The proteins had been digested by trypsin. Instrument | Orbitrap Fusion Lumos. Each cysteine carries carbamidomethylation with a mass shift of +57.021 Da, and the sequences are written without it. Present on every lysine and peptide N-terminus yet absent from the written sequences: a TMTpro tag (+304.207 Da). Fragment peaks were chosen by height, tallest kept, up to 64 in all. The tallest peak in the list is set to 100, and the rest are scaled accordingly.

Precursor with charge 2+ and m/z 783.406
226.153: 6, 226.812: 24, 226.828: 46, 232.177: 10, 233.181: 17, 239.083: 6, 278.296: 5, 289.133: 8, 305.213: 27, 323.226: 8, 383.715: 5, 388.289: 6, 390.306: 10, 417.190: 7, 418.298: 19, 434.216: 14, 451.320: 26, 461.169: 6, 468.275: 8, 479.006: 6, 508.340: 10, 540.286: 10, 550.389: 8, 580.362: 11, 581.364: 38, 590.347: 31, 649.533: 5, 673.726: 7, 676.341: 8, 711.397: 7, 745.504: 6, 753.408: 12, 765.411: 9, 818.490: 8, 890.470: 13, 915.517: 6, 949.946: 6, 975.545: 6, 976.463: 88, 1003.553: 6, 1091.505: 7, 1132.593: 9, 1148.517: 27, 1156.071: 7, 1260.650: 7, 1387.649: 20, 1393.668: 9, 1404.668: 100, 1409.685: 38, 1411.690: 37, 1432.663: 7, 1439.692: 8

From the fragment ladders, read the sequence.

Precursor at m/z 783.406 and 2+, hence neutral mass 1564.797 Da.

Stepping through the y ions from the C-terminus, beginning from water plus a proton (19.018):
y 434.216: +415.198 = unidentified residues
y 676.341: +242.125 = possibly E + L/I (order not shown)
y 976.463: +300.122 = possibly H + Y, or N + W (order not shown)
y 1091.505: +115.042 = D
y 1148.517: +57.012 = G
Between the last y ion and the whole peptide (MH+): 417.29 = L/I with the terminal +304.21

b ions: N-terminus first, starting mass one proton (1.007):
b1 418.298: +417.291 = L/I with the terminal +304.21
b3 590.347: +172.049 = possibly D + G (order not shown)
b5 890.470: +300.123 = possibly H + Y, or N + W (order not shown)
b6 1003.553: +113.083 = L/I
b7 1132.593: +129.040 = E
b8 1260.650: +128.057 = Q
MH+ - H2O - last b ion: 287.14 = possibly M + R, or T + W (order not shown)

Result: LGD<300.123>LEQ<287.14>, incomplete where a mass is shown. I and L are not distinguished.

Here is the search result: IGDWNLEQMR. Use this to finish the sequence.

300.123 = WN (calculated 300.122)
287.14 = MR (calculated 287.142)
Its calculated mass is 1564.799 Da, and the precursor gives 1564.797.

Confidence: very strong
Peak labels: 289.133 [y2-NH3+]; 305.213 [tag ion]; 390.306 [a1+]; 417.190 [y3-NH3+]; 418.298 [b1+]; 434.216 [y3+]; 590.347 [b3+]; 676.341 [y5+]; 890.470 [b5+]; 976.463 [y7+]; 1003.553 [b6+]; 1091.505 [y8+]; 1132.593 [b7+]; 1148.517 [y9+]; 1260.650 [b8+]